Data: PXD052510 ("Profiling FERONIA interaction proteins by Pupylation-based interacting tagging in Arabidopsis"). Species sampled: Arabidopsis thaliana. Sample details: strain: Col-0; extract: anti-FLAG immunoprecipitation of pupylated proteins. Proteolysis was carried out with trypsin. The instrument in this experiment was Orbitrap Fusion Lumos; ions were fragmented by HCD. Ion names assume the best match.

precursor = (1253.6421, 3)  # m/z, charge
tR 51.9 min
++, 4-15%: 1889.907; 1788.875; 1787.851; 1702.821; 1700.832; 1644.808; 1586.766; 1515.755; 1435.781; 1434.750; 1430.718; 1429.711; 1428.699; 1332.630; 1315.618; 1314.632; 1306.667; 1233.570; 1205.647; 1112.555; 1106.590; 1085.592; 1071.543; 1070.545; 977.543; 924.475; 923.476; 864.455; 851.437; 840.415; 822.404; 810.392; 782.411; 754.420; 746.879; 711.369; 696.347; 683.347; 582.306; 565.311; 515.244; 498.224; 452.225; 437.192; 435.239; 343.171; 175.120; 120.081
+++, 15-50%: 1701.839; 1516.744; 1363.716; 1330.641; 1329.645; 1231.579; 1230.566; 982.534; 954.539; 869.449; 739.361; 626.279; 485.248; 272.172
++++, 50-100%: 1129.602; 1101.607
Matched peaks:
175.12: y1
452.23: y3
565.31: y4
864.46: y7
977.54: y8
1106.59: y9
1205.65: y10
1363.72: y12
1434.75: y13
120.08: imm F
Ranking:
- LFVGNLAYDVNSQALAMLFEQAGTVEIAEVIYNR, 90%
PTMs: none
Error: +0.5 ppm
Explained intensity: 10%
Backbone bonds with an ion: 9 of 33
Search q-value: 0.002
Residues whose order the peaks leave open: L1-Q21, G23-T24, A28-V30, Y32-N33